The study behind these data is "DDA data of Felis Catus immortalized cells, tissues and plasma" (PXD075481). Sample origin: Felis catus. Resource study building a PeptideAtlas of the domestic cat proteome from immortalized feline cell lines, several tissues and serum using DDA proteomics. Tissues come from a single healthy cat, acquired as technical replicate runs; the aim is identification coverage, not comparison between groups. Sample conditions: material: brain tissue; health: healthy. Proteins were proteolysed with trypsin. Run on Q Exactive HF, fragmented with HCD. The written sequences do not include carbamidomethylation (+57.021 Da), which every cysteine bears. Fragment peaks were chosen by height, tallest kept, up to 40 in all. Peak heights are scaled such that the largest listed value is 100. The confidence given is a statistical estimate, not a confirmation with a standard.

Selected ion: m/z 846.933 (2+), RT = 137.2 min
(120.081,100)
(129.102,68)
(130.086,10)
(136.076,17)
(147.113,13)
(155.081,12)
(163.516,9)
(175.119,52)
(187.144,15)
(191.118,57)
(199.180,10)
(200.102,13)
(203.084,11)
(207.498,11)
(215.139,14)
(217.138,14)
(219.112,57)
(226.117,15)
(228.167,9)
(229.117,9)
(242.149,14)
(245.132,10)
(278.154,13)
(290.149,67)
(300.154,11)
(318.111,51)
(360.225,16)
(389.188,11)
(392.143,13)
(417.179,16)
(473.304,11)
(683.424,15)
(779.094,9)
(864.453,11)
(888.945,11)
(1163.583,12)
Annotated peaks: 147.113: y1 +K | 360.225: y3 +NV | 473.304: y4 +L | 864.453: y7 +FED | 1163.583: y10 +EAV | 318.111: b3 +ADM | 417.179: b4 +V | 129.102: y1-H2O | 130.086: y1-NH3 | 300.154: internal-EAV | 392.143: internal-FED | 120.081: imm F
Candidates:
1) ADMVIEAVFEDLNVK (99%)
Molecular formula: C75H121N17O25S
Bonds covered: 7 of 14
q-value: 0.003
Protein: enoyl-CoA hydratase (HADHA, A0ABI7XMS2)
Protein positions: 441-455
Order taken from the database: A1-M3, E6-V8, F9-D11, N13-V14